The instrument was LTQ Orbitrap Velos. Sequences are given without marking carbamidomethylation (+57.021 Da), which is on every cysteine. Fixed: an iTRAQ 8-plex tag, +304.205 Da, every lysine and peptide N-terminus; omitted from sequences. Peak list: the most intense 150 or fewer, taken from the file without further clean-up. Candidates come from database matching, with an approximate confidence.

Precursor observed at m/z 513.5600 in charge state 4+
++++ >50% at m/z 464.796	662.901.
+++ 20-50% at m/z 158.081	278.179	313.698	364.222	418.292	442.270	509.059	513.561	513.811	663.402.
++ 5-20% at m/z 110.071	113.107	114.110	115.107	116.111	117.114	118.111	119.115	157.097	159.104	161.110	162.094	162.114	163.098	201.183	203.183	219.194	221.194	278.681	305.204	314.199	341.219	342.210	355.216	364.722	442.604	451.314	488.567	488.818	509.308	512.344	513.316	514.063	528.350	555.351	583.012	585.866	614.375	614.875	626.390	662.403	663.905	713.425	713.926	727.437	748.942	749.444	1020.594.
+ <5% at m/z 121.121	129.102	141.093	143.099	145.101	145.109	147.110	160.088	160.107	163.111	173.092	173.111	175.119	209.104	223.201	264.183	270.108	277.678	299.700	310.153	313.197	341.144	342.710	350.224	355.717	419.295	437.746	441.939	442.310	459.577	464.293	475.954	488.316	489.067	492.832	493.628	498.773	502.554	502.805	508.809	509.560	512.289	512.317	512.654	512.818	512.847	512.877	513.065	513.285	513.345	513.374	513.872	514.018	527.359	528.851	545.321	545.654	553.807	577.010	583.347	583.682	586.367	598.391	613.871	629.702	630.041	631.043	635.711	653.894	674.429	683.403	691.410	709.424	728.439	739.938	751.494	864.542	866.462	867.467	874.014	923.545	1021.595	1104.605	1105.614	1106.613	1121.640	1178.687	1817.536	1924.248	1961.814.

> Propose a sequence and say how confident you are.
IHATPGDATKK - 0.99

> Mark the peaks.
m/z 662.901: y_7++
m/z 278.179: b_2++
m/z 663.402: y_7++ isotope
m/z 313.698: b_3++
m/z 364.222: b_4++
m/z 513.561: precursor++++
m/z 418.292: b_1+
m/z 442.270: y_7+++
m/z 509.059: precursor-H2O++++
m/z 513.811: precursor++++ isotope
m/z 110.071: Imm-H
m/z 614.375: y_6++
m/z 509.308: precursor-NH3++++
m/z 119.115: tag reporter
m/z 713.425: y_8++
m/z 355.216: b_4-H2O++
m/z 528.350: y_4++
m/z 113.107: tag reporter
m/z 442.604: y_7+++ isotope
m/z 314.199: b_3++ isotope
m/z 364.722: b_4++ isotope
m/z 713.926: y_8++ isotope
m/z 555.351: b_2+
m/z 118.111: tag reporter
m/z 114.110: tag reporter
m/z 614.875: y_6++ isotope
m/z 514.063: precursor++++ 2nd isotope
m/z 748.942: y_9++
m/z 115.107: tag reporter
m/z 663.905: y_7++ 2nd isotope
m/z 451.314: y_1+
m/z 116.111: tag reporter
m/z 727.437: b_4+
m/z 278.681: b_2++ isotope
m/z 626.390: b_3+
m/z 585.866: y_5++
m/z 117.114: tag reporter
m/z 749.444: y_9++ isotope
m/z 442.310: y_2++
m/z 509.560: precursor-NH3++++ isotope
m/z 475.954: y_8+++
m/z 121.121: tag reporter
m/z 492.832: y_3++
m/z 270.108: internal PGD
m/z 419.295: b_1+ isotope
m/z 653.894: y_7-H2O++
m/z 209.104: internal HA
m/z 528.851: y_4++ isotope
m/z 545.321: y_10+++
m/z 355.717: b_4-H2O++ isotope
m/z 598.391: a_3+
m/z 709.424: b_4-H2O+
m/z 586.367: y_5++ isotope
m/z 310.153: internal HAT
m/z 527.359: a_2+
m/z 545.654: y_10+++ isotope
m/z 739.938: y_9-H2O++
m/z 498.773: b_7++
m/z 341.144: internal PGDA
m/z 728.439: b_4+ isotope
m/z 173.092: internal AT

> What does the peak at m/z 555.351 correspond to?
The peak at m/z 555.351 is b_2+: the first 2 residues (IH), charge 1+.

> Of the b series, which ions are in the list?
b1, b2, b3, b4 and b7.